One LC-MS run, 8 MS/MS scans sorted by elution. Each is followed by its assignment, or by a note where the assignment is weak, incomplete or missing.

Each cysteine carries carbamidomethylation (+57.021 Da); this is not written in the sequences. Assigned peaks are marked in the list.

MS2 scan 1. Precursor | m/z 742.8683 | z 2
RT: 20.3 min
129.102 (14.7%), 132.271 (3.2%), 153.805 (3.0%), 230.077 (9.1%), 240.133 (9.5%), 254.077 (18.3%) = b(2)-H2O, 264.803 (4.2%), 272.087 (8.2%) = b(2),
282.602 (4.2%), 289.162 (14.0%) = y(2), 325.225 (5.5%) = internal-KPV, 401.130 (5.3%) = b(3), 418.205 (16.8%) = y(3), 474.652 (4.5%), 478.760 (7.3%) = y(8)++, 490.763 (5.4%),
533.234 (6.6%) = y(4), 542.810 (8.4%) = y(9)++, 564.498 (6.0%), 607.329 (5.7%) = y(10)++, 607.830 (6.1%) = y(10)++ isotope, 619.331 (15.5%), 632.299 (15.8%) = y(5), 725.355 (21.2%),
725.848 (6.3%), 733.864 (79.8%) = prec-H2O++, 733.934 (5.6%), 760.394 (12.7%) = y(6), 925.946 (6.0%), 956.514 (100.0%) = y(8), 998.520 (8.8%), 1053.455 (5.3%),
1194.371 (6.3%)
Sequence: [+42.0106]-NDEKPVKVDENR
Match confidence: good
Runners-up: none found

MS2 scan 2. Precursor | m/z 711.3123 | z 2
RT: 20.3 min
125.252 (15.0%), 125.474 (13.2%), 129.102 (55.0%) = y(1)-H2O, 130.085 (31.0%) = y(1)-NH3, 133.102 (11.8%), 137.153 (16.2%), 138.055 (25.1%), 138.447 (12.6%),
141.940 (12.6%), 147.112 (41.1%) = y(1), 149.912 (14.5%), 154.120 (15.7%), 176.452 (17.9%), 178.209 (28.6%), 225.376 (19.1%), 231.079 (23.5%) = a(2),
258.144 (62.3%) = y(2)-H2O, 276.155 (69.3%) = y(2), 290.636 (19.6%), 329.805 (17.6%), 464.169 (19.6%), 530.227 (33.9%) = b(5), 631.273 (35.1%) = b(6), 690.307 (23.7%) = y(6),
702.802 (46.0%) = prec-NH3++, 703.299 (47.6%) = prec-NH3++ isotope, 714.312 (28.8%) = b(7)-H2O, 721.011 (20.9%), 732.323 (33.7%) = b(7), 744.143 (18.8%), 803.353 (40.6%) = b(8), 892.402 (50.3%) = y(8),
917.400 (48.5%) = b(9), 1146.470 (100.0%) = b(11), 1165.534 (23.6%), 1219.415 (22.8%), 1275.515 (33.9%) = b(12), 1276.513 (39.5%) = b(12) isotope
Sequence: M[+15.9949]E[-18.0106]ATVTTANNDEK
Match confidence: tentative
Runners-up: M[+15.9949]EAT[-18.0106]VTTANNDEK (tentative)
Localization is not certain.

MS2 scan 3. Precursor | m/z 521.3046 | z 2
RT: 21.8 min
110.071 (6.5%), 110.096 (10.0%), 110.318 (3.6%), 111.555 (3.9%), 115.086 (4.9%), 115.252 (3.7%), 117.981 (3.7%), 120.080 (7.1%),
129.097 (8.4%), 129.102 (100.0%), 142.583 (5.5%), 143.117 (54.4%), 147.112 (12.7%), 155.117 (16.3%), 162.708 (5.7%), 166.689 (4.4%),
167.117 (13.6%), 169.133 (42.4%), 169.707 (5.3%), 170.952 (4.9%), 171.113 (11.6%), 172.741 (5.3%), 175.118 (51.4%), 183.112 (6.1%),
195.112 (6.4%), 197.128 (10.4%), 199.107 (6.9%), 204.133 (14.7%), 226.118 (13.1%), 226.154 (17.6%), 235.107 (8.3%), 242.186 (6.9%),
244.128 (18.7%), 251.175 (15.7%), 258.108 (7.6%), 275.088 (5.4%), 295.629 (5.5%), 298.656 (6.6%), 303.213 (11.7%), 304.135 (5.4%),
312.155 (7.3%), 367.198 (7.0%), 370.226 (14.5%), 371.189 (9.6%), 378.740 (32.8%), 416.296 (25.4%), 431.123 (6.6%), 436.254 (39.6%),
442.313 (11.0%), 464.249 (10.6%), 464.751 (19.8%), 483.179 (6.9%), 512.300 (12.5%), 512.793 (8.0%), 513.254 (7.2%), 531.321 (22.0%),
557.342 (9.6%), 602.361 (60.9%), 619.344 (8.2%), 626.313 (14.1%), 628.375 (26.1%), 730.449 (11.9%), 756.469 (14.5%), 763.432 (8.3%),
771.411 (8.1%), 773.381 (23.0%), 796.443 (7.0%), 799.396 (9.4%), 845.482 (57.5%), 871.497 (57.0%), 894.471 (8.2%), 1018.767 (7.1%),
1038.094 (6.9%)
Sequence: no peptide assigned

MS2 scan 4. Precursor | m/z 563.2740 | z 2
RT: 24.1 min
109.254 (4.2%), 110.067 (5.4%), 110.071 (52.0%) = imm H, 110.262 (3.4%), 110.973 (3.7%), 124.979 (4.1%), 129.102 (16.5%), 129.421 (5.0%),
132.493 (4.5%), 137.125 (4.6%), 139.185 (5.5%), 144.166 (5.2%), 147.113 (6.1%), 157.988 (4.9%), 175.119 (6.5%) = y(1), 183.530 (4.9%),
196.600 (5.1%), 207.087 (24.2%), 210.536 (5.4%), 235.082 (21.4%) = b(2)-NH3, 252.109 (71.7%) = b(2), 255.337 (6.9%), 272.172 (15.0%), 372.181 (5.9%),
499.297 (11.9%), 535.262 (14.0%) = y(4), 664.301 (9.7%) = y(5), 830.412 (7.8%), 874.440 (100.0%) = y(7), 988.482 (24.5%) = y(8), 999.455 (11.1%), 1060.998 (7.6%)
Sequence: HNPIEGTW[+15.9949]R
Match confidence: fair
Runners-up: none found

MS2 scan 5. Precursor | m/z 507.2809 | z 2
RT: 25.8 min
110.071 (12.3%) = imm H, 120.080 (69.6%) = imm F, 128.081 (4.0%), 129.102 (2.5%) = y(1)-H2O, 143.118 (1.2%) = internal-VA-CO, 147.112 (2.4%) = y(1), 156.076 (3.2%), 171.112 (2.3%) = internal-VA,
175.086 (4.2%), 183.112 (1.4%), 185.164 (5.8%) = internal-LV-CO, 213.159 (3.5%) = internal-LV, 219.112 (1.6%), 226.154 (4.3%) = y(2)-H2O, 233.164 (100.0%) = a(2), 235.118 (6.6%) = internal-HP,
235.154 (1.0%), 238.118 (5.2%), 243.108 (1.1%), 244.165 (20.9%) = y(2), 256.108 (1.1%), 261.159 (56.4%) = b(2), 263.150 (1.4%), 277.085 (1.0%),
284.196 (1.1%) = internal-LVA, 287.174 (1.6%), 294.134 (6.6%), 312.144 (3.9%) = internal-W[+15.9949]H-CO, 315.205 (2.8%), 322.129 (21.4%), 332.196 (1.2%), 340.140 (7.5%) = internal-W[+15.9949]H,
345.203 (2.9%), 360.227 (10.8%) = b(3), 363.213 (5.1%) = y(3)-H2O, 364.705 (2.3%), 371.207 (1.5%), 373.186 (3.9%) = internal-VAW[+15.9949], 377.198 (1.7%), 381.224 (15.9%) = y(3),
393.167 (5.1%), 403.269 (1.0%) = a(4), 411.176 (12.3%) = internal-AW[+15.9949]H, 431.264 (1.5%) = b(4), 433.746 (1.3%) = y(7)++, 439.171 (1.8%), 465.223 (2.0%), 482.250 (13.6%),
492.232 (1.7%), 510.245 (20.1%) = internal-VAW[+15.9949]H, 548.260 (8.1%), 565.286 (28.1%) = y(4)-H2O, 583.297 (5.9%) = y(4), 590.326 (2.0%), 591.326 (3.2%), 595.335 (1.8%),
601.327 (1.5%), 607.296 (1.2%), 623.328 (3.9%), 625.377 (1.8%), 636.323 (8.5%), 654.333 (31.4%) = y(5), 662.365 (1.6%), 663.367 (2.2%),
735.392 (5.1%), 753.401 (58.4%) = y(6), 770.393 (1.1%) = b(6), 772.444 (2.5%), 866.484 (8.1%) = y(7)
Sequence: FLVAW[+15.9949]HPK
Match confidence: fair
Runners-up: none found

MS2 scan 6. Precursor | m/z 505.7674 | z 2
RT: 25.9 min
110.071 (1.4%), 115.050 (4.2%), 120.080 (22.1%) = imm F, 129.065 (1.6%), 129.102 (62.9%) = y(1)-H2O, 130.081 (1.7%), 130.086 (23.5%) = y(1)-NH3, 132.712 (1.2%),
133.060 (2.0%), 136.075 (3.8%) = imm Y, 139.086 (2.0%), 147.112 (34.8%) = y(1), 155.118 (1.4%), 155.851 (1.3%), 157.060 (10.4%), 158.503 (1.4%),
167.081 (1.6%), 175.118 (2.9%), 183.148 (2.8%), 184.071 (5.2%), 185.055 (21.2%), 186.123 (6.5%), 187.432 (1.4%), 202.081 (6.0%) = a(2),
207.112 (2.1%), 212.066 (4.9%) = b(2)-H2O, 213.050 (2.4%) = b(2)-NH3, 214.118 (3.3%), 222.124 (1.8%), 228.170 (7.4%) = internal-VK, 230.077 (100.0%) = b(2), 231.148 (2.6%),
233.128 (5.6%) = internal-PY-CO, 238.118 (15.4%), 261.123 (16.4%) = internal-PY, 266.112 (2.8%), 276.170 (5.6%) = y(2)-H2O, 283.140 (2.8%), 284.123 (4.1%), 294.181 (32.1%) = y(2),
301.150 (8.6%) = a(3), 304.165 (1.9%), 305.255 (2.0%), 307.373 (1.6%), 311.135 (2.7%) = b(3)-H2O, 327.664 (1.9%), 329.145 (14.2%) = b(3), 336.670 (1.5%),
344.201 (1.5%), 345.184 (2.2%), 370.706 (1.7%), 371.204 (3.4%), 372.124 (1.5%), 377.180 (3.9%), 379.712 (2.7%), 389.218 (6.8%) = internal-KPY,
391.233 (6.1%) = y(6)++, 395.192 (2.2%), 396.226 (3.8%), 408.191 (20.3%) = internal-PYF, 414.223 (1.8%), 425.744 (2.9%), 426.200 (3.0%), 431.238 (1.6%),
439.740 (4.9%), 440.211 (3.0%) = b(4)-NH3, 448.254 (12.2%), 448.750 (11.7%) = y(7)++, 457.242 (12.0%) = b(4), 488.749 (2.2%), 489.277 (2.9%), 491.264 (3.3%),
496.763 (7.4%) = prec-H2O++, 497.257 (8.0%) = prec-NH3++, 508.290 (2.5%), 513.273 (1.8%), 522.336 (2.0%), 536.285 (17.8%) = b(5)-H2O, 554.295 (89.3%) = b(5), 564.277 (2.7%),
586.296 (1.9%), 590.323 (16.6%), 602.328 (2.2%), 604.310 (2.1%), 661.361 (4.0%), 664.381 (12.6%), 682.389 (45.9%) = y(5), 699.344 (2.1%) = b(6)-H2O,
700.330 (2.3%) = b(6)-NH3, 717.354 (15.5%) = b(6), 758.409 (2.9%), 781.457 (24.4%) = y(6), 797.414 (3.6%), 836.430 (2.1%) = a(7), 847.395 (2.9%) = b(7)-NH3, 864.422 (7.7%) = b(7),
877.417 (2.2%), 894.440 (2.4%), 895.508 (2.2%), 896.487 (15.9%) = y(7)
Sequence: NN[+0.9840]VKPYFK
Match confidence: fair
Runners-up: N[+0.9840]NVKPYFK (speculative)
Localization is not certain.

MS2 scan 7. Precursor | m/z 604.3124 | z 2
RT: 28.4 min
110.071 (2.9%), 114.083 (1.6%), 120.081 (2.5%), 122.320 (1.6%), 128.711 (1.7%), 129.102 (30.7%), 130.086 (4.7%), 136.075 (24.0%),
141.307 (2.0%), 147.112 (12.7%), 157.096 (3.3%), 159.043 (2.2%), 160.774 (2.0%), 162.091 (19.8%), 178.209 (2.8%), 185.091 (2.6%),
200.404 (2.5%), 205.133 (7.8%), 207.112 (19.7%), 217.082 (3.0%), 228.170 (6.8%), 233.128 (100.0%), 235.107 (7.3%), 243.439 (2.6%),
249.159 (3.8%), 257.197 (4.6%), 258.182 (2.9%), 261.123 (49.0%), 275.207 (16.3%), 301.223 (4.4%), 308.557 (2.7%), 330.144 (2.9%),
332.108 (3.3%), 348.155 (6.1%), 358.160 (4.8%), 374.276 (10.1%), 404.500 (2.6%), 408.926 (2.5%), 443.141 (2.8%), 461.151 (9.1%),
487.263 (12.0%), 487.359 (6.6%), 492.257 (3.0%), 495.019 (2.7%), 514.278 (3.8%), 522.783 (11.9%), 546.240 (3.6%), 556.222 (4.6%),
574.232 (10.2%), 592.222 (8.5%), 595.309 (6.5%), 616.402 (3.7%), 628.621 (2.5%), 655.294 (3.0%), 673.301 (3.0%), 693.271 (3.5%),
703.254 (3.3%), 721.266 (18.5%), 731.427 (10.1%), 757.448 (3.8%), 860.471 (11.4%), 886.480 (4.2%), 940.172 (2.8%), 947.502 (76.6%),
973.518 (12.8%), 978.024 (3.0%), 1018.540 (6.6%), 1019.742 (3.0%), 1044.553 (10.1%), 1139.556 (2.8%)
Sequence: unassigned

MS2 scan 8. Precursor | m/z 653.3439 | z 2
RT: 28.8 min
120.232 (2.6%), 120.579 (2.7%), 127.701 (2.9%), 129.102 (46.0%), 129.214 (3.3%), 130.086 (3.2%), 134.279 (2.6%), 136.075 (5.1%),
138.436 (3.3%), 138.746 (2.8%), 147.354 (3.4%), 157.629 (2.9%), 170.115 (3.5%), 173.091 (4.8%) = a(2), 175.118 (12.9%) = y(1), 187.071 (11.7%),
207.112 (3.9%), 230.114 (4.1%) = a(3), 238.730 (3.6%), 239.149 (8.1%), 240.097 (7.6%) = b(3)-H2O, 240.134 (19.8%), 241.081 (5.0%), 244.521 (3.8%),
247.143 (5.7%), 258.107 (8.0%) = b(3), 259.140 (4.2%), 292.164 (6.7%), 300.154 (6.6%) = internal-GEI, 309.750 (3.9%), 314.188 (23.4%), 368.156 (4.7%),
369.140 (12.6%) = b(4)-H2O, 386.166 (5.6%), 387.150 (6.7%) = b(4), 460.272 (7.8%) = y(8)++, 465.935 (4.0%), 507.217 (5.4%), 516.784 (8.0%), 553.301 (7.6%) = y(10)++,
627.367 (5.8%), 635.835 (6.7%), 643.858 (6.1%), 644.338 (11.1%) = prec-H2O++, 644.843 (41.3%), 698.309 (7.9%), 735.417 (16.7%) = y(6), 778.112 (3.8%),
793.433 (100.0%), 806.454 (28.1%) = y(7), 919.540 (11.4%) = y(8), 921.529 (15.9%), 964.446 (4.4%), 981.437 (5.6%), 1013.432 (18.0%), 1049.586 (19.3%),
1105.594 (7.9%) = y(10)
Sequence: EAGEIAGLKVM[+31.9898]R
Match confidence: good
Runners-up: none found

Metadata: Sample origin: Flavobacterium johnsoniae UW101. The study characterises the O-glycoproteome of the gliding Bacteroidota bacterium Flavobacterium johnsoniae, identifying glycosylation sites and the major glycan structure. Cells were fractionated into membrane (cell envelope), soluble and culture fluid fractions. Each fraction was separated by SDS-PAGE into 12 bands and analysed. Recorded for this sample: strain: UW101; extract: SDS-PAGE gel bands, trypsin digest. Enzyme: trypsin. Acquired on Orbitrap Fusion Lumos.